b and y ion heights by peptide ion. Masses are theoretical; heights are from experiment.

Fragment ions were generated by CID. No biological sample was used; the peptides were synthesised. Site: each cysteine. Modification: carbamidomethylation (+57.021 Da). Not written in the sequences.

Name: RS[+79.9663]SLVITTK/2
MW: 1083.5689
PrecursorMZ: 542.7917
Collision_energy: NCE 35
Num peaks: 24
231.650 2 y4++
248.160 20 y2
262.615 18 b4++
281.184 1 y5++
312.149 3 b5++
324.107 16 b2
337.726 2 y6++
349.208 45 y3
368.691 13 b6++
381.242 4 y7++
411.139 11 b3
419.215 8 b7++
462.292 26 y4
464.741 9 y8++
469.739 24 b8++
524.223 100 b4
561.361 7 y5
623.291 28 b5
674.445 8 y6
736.375 34 b6
761.477 14 y7
837.423 16 b7
928.475 4 y8
938.471 15 b8

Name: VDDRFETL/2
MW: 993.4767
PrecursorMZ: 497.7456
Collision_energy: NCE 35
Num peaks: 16
215.103 15 b2
233.150 44 y2
330.130 5 b3
362.192 3 y3
381.674 7 b6++
390.698 1 y6++
432.198 64 b7++
448.211 9 y7++
486.231 20 b4
509.261 3 y4
633.299 15 b5
665.362 12 y5
762.342 100 b6
780.389 25 y6
863.389 77 b7
895.416 13 y7

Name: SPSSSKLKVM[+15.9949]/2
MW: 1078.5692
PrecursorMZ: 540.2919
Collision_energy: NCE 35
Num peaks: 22
166.053 26 y1
185.092 20 b2
265.122 34 y2
272.124 10 b3
359.156 8 b4
361.217 8 y6++
393.217 38 y3
404.733 24 y7++
408.235 4 b8++
446.188 10 b5
448.250 94 y8++
457.769 56 b9++
496.776 100 y9++
506.301 62 y4
574.283 22 b6
634.396 32 y5
687.367 26 b7
721.428 50 y6
808.460 58 y7
815.462 32 b8
895.492 52 y8
914.531 48 b9

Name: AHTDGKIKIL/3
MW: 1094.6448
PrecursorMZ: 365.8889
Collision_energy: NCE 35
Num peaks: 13
132.102 4 y1
209.103 13 b2
243.686 2 y4++
245.186 2 y2
310.151 2 b3
336.244 100 y6++
373.281 3 y3
425.178 45 b4
426.240 12 b8++
444.282 19 y8++
482.782 9 b9++
486.365 11 y4
512.811 3 y9++

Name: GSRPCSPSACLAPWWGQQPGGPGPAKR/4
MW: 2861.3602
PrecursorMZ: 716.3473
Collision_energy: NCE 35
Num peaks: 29
415.185 1 b8++
450.703 3 b9++
530.719 5 b10++
540.279 25 y15+++
563.958 6 y16+++
575.310 4 y12++
587.261 14 b11++
622.779 52 b12++
645.277 3 b6
654.997 4 y18+++
668.349 5 y13++
671.306 2 b13++
678.676 4 y19+++
707.686 1 y20+++
740.037 3 y21+++
761.389 2 y14++
769.048 2 y22+++
809.916 100 y15++
829.362 3 b8
836.474 1 y9
845.434 26 y16++
854.742 1 y24+++
857.385 1 b15++
900.399 3 b9
901.976 13 y17++
981.991 7 y18++
1017.510 2 y19++
1244.551 3 b12
1245.066 2 b24++

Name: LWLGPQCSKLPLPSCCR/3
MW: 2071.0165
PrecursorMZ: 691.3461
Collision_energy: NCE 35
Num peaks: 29
300.171 18 b2
340.136 8 y5++
396.678 2 y6++
413.255 8 b3
445.205 16 y7++
470.276 5 b4
495.180 1 y3
501.747 2 y8++
535.776 5 b9++
565.794 2 y9++
567.329 1 b5
582.212 4 y4
592.318 32 b10++
609.310 5 y10++
640.845 8 b11++
679.265 51 y5
753.355 3 y12++
789.429 1 b14++
792.349 5 y6
801.881 21 y13++
830.392 79 y14++
855.418 2 b7
869.444 1 b15++
886.934 100 y15++
889.402 33 y7
979.974 4 y16++
1002.486 2 y8
1070.545 3 b9
1183.629 12 b10

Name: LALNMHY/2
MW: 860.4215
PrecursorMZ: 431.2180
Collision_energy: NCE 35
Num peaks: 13
182.081 4 y1
185.128 36 b2
298.213 5 b3
319.140 3 y2
339.157 10 y5++
340.681 4 b6++
374.676 1 y6++
412.255 3 b4
450.181 7 y3
564.224 24 y4
677.308 100 y5
680.355 4 b6
748.345 15 y6